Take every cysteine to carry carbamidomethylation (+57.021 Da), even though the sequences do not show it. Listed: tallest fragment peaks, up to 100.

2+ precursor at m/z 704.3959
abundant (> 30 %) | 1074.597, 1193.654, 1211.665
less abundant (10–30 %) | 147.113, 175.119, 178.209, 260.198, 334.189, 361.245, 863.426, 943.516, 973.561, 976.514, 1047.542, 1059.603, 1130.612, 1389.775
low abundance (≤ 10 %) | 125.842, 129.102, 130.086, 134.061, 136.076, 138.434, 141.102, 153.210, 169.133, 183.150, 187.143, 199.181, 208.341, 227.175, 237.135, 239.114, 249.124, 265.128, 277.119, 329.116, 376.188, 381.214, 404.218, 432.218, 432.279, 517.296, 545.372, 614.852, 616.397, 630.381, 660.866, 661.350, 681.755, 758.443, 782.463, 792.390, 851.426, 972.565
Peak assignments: y1 +K 147.113, y2 +L 260.198, y3 +T 361.245, y4 +A 432.279, y5 +L 545.372, y6 +A 616.397, y9 +ELD 973.561, y10 +T 1074.597, y11 +H 1211.665, b3 +PVH 334.189, b7 792.390, b8 +A 863.426, b8++ 432.218, b9 +L 976.514, b10 +A 1047.542, y1-H2O 129.102, y1-NH3 130.086, y11-H2O 1193.654, a2 169.133, int(VH) 237.135, int(HT) 239.114
Sequence: PVHTELDALATLK (prob. 99%)
Modified residues: none; Chemical formula: C63H106N16O20; Precursor mass error: +0.2 ppm; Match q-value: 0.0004; Organism: Trichoplusia ni; Neutral mass: 1406.777 Da; Order not shown by the fragments: P1-V2, E5-D7

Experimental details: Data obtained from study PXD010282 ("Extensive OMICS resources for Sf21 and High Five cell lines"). Organisms in this study: Spodoptera frugiperda and Trichoplusia ni. Conditions of this sample: strain: High Five; material: cells; extract: tryptic peptides, high pH reversed-phase prefractionated; method: MaxQuant Andromeda peak list, HCD FTMS. Proteins were proteolysed with trypsin. Peaks come from MaxQuant's processed lists, in which most multiply charged fragments are given as 1+.